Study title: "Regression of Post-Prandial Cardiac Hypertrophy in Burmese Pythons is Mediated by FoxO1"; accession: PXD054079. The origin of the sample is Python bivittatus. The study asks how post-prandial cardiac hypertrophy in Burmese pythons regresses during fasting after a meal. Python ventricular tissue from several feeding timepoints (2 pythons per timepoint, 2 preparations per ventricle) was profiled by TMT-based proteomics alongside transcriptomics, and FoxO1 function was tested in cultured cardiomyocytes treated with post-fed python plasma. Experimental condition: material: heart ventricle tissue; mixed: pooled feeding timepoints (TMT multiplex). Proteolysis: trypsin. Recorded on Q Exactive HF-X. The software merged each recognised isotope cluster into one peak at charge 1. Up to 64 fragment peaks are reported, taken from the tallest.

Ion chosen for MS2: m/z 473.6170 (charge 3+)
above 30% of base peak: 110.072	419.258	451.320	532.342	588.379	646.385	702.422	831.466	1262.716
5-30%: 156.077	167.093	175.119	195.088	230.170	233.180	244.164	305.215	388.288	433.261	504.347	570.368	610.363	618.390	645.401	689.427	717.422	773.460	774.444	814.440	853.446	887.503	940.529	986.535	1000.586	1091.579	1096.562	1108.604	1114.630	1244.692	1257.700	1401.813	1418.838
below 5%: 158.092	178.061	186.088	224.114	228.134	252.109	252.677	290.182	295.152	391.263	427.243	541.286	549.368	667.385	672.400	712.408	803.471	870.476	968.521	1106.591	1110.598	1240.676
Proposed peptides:
  [+304.2071]-NINAGGHK[+304.2071] (0.99)
Mods: a TMTpro tag on the N-terminus and a TMTpro tag on K8
Precursor error: +0.3 ppm
Matched intensity: 77%
Backbone bonds with an ion: 7 of 7
Observed mass: 1417.829 Da
Order not shown by the fragments: none
What each peak is: 451.320 y_1, 110.072 immonium H, 419.258 b_1, 588.379 y_2, 532.342 b_2, 646.385 b_3, 702.422 y_4, 831.466 b_6, 305.215 tag ion, 645.401 y_3, 717.422 b_4, 774.444 b_5, 1418.838 prec, 773.460 y_5, 504.347 a_2, 887.503 y_6, 167.093 int(GH-CO), 195.088 int(GH), 940.529 a_7, 570.368 y_2-H2O, 814.440 b_6-NH3, 618.390 a_3, 1000.586 y_7, 689.427 a_4, 391.263 a_1, 870.476 y_6-NH3, 252.109 int(GGH), 228.134 int(IN), 968.521 b_7, 803.471 a_6, 158.092 int(NA-CO), 186.088 int(NA)